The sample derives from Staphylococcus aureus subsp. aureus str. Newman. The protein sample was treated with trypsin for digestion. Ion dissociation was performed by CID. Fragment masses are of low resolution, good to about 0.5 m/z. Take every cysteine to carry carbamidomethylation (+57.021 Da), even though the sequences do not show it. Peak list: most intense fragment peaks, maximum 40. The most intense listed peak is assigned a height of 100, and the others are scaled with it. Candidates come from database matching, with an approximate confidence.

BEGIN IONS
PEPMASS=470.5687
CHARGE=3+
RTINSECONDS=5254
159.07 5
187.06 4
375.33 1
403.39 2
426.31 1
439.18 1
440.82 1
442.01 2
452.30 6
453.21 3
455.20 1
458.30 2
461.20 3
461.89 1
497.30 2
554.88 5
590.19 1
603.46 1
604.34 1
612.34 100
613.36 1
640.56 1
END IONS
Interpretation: SVDDIEGYLKDR - probable, 90%
PTMs: none
Formula: C60H96N16O23
Calculated monoisotopic mass: 1408.6834 Da
Precursor error: +0.6 ppm
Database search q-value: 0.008
Protein match: ABC transporter, substrate-binding protein (NWMN_0173, A0A0H3KDN6)
Organism: Staphylococcus aureus
Observed mass: 1408.684 Da
Stretches of unproven order: S1-V2, D4-R12
Ion assignments:
ion	m/z
y9(2+)	554.88
y10(2+)	612.34
b2	187.06
a2	159.07